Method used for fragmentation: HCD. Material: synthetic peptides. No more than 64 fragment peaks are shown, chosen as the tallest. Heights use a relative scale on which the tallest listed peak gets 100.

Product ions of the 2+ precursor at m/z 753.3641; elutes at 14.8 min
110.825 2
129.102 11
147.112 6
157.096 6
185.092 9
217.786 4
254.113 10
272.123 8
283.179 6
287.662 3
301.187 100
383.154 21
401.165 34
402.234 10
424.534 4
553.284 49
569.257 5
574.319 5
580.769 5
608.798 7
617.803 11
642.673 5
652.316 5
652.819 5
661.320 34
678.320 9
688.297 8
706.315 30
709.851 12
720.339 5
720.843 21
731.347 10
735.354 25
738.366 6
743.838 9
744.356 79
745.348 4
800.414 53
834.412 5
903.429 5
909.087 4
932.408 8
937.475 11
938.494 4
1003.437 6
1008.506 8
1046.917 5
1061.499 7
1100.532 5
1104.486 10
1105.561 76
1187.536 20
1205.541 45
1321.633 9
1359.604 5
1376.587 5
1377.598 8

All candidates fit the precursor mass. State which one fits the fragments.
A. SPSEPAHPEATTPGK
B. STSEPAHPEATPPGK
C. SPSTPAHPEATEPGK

The answer is A.

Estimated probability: 99%
Peak identities: y1 (147.112) | y3 (301.187) | y4 (402.234) | y6 (574.319) | y8 (800.414) | y9 (937.475) | y10 (1008.506) | y11 (1105.561) | y11++ (553.284) | y12++ (617.803) | y13 (1321.633) | y13++ (661.320) | y14++ (709.851) | b2 (185.092) | b3 (272.123) | b4 (401.165) | b6 (569.257) | b7 (706.315) | b9 (932.408) | b10 (1003.437) | b11 (1104.486) | b12 (1205.541) | b14 (1359.604) | y1-H2O (129.102) | y12-H2O++ (608.798) | y13-H2O++ (652.316) | b3-H2O (254.113) | b4-H2O (383.154) | b7-H2O (688.297) | b12-H2O (1187.536) | a2 (157.096) | a7 (678.320) | parent-H2O++ (744.356) | y13-H2O++ isotope (652.819)